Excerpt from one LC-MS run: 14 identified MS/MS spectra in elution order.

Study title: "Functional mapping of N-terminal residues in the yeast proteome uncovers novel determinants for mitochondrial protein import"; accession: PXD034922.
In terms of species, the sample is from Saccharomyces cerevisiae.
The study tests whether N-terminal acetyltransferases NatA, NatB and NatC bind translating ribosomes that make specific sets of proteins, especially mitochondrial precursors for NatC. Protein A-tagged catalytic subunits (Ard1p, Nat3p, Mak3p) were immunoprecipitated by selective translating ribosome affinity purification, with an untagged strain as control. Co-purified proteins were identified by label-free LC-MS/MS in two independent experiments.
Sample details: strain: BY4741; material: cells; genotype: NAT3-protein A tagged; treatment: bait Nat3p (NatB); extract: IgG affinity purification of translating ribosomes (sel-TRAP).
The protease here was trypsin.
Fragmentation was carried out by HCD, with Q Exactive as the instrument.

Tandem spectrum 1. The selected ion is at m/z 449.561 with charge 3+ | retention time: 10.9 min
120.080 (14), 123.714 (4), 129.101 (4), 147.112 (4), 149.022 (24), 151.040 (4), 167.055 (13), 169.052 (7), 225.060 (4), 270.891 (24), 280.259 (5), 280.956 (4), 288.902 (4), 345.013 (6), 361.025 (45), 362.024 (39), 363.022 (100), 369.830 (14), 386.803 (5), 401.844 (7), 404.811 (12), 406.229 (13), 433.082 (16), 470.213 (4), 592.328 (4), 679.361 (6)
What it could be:
#1 FGHQPTSSVASTK | 90%
Organism: Saccharomyces cerevisiae
Fragment ions: 120.08 [imm(F)] | 406.23 [y4] | 679.36 [y7] | 592.33 [y6] | 147.11 [y1] | 470.21 [b4] | 129.10 [y1-18]

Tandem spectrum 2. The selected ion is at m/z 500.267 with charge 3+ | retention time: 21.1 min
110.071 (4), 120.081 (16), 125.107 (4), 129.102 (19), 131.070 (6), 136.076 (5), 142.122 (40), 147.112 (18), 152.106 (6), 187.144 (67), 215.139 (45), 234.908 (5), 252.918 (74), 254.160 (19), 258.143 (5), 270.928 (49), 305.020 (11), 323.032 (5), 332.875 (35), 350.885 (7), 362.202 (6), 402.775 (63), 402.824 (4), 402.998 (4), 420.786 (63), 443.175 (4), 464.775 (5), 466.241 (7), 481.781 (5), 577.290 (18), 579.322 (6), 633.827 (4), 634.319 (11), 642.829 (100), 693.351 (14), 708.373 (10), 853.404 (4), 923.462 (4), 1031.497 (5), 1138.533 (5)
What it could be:
#1 ITPRPDLEGSASQK | 90%
Organism: Saccharomyces cerevisiae
Fragment ions: 642.83 [y12(2+)] | 187.14 [a2] | 215.14 [b2] | 129.10 [y1-18] | 147.11 [y1] | 577.29 [y6] | 693.35 [y13(2+)] | 634.32 [y12-17(2+)] | 466.24 [internal-PRPD] | 579.32 [internal-PRPDL] | 362.20 [y3] | 258.14 [y2-17] | 1031.50 [y10] | 633.83 [y12-18(2+)]

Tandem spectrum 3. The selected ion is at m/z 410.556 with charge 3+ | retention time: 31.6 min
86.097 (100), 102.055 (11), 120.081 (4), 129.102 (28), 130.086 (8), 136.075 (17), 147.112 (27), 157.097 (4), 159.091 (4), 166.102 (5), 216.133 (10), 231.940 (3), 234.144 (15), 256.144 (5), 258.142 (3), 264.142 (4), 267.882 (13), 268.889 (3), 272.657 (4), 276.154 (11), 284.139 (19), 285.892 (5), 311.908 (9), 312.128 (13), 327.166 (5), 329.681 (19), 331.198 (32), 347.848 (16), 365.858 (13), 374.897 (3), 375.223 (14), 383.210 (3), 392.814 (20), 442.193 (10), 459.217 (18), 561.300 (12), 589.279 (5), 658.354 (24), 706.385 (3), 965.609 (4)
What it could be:
#1 SKENLPWVEK | 99%
Organism: Saccharomyces cerevisiae
Fragment ions: 86.10 [imm(L/I)] | 129.10 [y1-18] | 147.11 [y1] | 658.35 [y5] | 284.14 [internal-PW] | 329.68 [y5(2+)] | 459.22 [b4] | 375.22 [y3] | 561.30 [y4] | 102.06 [imm(E)] | 276.15 [y2] | 216.13 [b2] | 442.19 [b4-17] | 130.09 [y1-17] | 256.14 [internal-PW-28] | 327.17 [b3-18] | 159.09 [imm(W)] | 258.14 [y2-18]

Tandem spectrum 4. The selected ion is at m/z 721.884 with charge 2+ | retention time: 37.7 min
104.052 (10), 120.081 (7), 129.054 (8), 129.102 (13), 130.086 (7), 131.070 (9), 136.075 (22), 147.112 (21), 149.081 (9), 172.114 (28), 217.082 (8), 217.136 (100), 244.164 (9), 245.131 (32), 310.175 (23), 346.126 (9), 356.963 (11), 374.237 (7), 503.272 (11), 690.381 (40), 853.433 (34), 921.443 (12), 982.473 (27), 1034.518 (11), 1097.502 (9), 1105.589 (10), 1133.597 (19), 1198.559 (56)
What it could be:
#1 SRDTINAYIVYK | 90%
Organism: Saccharomyces cerevisiae
Fragment ions: 853.43 [y7-17] | 310.18 [y2] | 136.08 [imm(Y)] | 147.11 [y1] | 1133.60 [b10] | 129.10 [y1-18] | 921.44 [b8] | 1034.52 [b9] | 130.09 [y1-17]

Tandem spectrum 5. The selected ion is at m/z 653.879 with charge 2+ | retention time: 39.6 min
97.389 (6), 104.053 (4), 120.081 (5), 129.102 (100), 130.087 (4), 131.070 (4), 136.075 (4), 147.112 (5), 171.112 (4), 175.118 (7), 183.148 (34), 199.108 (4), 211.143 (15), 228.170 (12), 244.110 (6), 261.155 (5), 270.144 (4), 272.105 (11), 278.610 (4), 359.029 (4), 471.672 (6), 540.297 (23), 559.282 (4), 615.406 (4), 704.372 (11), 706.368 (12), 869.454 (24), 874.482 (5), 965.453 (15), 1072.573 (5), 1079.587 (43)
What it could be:
#1 KVPIYNAFINK | 90%
Organism: Saccharomyces cerevisiae
Fragment ions: 129.10 [y1-18] | 1079.59 [y9] | 869.45 [y7] | 540.30 [y9(2+)] | 211.14 [b2-17] | 228.17 [b2] | 147.11 [y1] | 120.08 [imm(F)] | 261.16 [y2] | 130.09 [y1-17] | 559.28 [internal-PIYNA] | 136.08 [imm(Y)]

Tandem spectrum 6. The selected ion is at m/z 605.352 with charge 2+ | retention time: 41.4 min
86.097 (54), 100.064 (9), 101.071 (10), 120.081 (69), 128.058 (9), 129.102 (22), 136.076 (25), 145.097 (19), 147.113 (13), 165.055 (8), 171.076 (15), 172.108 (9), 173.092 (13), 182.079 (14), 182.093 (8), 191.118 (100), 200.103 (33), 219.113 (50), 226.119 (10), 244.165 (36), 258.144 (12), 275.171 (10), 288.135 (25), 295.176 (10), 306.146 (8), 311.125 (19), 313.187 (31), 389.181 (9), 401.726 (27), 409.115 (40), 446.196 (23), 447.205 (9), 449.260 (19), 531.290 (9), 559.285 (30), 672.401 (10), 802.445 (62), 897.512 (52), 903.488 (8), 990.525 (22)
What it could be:
#1 QAIPQIIGNAGK | 90%
Organism: Saccharomyces cerevisiae
Fragment ions: 86.10 [imm(L/I)] | 897.51 [y9] | 200.10 [b2] | 313.19 [b3] | 129.10 [y1-18] | 449.26 [y9(2+)] | 147.11 [y1] | 258.14 [y3-17] | 295.18 [b3-18] | 101.07 [a1] | 275.17 [y3] | 672.40 [y7] | 172.11 [a2] | 182.09 [b2-18]

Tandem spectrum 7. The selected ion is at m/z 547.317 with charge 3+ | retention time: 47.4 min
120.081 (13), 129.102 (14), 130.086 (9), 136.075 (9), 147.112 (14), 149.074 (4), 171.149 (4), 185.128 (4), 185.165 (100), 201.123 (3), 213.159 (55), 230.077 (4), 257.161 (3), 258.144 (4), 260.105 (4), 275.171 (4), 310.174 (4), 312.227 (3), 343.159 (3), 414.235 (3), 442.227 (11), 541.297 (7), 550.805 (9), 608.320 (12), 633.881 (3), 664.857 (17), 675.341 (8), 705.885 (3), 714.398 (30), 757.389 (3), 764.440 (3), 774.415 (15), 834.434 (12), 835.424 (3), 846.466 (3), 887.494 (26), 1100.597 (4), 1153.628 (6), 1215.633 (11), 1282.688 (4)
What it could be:
#1 LVVLDNVIVRDEQK | 99%
Organism: Saccharomyces cerevisiae
Fragment ions: 185.17 [a2] | 213.16 [b2] | 714.40 [y12(2+)] | 887.49 [y7] | 664.86 [y11(2+)] | 774.42 [y6] | 129.10 [y1-18] | 147.11 [y1] | 608.32 [y10(2+)] | 1215.63 [y10] | 442.23 [internal-VLDN] | 550.81 [y9(2+)] | 130.09 [y1-17] | 675.34 [y5] | 275.17 [y2] | 230.08 [internal-DN] | 1100.60 [y9] | 258.14 [y2-17] | 757.39 [y6-17] | 343.16 [internal-LDN] | 705.89 [y12-17(2+)] | 312.23 [b3] | 257.16 [y2-18]

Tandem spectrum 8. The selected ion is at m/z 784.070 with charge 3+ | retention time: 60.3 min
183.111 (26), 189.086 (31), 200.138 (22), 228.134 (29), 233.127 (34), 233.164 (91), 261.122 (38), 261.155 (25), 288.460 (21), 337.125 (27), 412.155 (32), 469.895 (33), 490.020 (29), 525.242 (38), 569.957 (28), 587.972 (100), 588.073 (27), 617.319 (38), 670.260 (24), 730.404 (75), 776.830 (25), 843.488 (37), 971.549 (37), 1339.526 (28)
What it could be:
#1 SEQSNIQHDLNLQILNLENK | 90%
Organism: Saccharomyces cerevisiae
Fragment ions: 730.40 [y6] | 617.32 [y5] | 971.55 [y8] | 843.49 [y7] | 189.09 [a2] | 261.16 [y2]

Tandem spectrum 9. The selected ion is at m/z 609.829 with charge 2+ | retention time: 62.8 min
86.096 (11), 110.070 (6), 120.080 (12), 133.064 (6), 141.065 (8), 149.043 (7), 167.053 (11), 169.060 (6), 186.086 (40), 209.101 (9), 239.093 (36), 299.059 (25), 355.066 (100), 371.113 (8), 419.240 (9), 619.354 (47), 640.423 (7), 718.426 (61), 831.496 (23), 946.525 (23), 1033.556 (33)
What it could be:
#1 ANSDIVSLIMR | 99%
Organism: Saccharomyces cerevisiae
Fragment ions: 718.43 [y6] | 619.35 [y5] | 186.09 [b2] | 1033.56 [y9] | 831.50 [y7] | 946.53 [y8] | 86.10 [imm(L/I)] | 419.24 [y3] | 371.11 [b4-17] | 169.06 [b2-17]

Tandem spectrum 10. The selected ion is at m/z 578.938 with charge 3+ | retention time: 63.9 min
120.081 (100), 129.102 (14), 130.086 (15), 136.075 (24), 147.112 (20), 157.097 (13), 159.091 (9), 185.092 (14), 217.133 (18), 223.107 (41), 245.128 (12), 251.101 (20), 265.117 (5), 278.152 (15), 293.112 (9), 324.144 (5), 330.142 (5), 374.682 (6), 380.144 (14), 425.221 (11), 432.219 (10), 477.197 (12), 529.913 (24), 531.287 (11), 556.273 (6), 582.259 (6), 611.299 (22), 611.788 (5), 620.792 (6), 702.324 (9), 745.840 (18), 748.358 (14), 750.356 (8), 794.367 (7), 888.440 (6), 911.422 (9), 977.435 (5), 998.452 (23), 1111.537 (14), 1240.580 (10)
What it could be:
#1 FPSYELSYHWFMK | 99%
Organism: Saccharomyces cerevisiae
Fragment ions: 120.08 [imm(F)] | 223.11 [internal-SY-28] | 529.91 [y12(3+)] | 136.08 [imm(Y)] | 998.45 [y7] | 611.30 [y4] | 147.11 [y1] | 251.10 [internal-SY] | 745.84 [y11(2+)] | 217.13 [a2] | 278.15 [y2] | 130.09 [y1-17] | 380.14 [internal-SYE] | 1111.54 [y8] | 129.10 [y1-18] | 185.09 [internal-PS] | 748.36 [y5] | 157.10 [internal-PS-28] | 477.20 [internal-PSYE] | 245.13 [b2] | 425.22 [y3] | 1240.58 [y9] | 293.11 [internal-YE] | 159.09 [imm(W)] | 911.42 [y6] | 702.32 [y10(2+)] | 794.37 [y12(2+)] | 556.27 [y8(2+)] | 374.68 [y5(2+)] | 620.79 [y9(2+)] | 611.79 [y9-18(2+)] | 324.14 [internal-HW] | 265.12 [internal-YE-28]

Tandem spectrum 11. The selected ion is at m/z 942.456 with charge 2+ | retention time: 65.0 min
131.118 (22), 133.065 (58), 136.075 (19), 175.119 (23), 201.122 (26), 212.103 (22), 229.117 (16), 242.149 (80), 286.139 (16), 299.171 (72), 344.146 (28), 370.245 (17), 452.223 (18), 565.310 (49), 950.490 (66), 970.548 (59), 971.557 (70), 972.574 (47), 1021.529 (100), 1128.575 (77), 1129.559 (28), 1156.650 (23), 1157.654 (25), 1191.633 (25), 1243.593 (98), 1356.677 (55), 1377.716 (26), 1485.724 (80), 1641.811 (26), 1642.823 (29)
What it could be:
#1 DIDYADGIAPTELYATR | 90%
Organism: Saccharomyces cerevisiae
Fragment ions: 1021.53 [y9] | 242.15 [internal-GIA] | 950.49 [y8] | 344.15 [b3] | 1377.72 [y13] | 201.12 [a2] | 1191.63 [y11] | 175.12 [y1] | 136.08 [imm(Y)] | 286.14 [internal-DGI] | 229.12 [b2]

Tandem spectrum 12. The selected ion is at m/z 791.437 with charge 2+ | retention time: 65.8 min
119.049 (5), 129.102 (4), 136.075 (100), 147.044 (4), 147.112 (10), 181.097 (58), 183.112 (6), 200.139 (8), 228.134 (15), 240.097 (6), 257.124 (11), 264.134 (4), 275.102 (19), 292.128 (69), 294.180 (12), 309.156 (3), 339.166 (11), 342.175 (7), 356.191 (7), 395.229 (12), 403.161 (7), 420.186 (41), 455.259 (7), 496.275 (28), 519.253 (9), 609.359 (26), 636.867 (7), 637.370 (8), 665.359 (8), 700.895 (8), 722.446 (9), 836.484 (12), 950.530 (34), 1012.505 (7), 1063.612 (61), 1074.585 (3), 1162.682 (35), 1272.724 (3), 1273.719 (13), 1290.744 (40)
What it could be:
#1 YQQVLNNILTTFK | 99%
Organism: Saccharomyces cerevisiae
Fragment ions: 136.08 [imm(Y)] | 292.13 [b2] | 1063.61 [y9] | 420.19 [b3] | 1290.74 [y11] | 1162.68 [y10] | 950.53 [y8] | 496.28 [y4] | 609.36 [y5] | 275.10 [b2-17] | 228.13 [internal-QV] | 1273.72 [y11-17] | 294.18 [y2] | 836.48 [y7] | 395.23 [y3] | 257.12 [internal-QQ] | 147.11 [y1] | 519.25 [b4] | 722.45 [y6] | 637.37 [y11-18(2+) M+1] | 200.14 [internal-QV-28] | 700.90 [y12-18(2+)] | 403.16 [b3-17] | 636.87 [y11-18(2+)] | 356.19 [internal-QQV] | 455.26 [internal-QVLN] | 342.18 [internal-LNN] | 264.13 [a2] | 129.10 [y1-18] | 1272.72 [y11-18]

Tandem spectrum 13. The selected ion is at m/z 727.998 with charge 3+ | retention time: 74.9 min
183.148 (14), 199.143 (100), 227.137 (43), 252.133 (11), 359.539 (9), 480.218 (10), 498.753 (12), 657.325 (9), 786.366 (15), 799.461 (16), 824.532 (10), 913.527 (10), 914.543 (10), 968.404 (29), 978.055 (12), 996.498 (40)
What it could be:
#1 NDIHPFEDMSPLEFFSEK | 90%
Organism: Saccharomyces cerevisiae
Fragment ions: 996.50 [y8] | 968.40 [b8] | 786.37 [y6] | 498.75 [y8(2+)] | 480.22 [b4] | 657.33 [y5]

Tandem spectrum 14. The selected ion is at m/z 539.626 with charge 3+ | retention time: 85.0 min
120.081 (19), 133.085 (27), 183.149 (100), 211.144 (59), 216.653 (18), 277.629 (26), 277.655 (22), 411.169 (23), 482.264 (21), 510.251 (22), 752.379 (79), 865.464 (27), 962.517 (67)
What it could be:
#1 EMAPLLPLIESFEK | 90%
Organism: Saccharomyces cerevisiae
Fragment ions: 183.15 [internal-PL-28] | 752.38 [y6] | 962.52 [y8] | 211.14 [internal-PL] | 865.46 [y7] | 411.17 [b4-18] | 510.25 [y4] | 120.08 [imm(F)]